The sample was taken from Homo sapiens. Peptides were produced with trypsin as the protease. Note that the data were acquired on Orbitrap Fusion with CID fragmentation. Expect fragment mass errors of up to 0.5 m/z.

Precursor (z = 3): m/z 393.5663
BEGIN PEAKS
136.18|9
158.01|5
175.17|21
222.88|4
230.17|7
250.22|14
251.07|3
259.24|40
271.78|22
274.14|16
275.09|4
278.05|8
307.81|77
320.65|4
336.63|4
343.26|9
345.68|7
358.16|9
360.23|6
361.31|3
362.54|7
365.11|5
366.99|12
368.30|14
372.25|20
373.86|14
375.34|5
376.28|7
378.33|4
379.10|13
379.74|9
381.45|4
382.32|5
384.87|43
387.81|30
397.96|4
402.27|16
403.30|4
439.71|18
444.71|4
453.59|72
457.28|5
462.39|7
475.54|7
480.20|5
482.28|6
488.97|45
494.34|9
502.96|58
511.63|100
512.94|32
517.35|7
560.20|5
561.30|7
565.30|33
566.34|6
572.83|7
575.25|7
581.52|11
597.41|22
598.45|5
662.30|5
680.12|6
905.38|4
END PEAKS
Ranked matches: {"(+229.16)-LRDYQVR": "99%"}
Modified residues: a TMT 6/10/11-plex tag on the N-terminus; Molecular formula: C49[13C]4H88N15[15N]O14; Theoretical neutral mass: 1177.6770 Da; Matched intensity: 41%; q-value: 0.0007; Observed mass: 1177.677 Da; Residues whose order the peaks leave open: none
Matched peaks: 175.17 [y1], 274.14 [y2], 402.27 [y3], 565.30 [y4], 343.26 [b1], 250.22 [b2²⁺], 307.81 [b3²⁺], 453.59 [b5²⁺], 502.96 [b6²⁺], 662.30 [y5-H2O], 597.41 [b3-NH3], 387.81 [parent-H2O³⁺], 136.18 [Imm-Y], 403.30 [y3 iso1], 566.34 [y4 iso1], 598.45 [b3-NH3 iso1]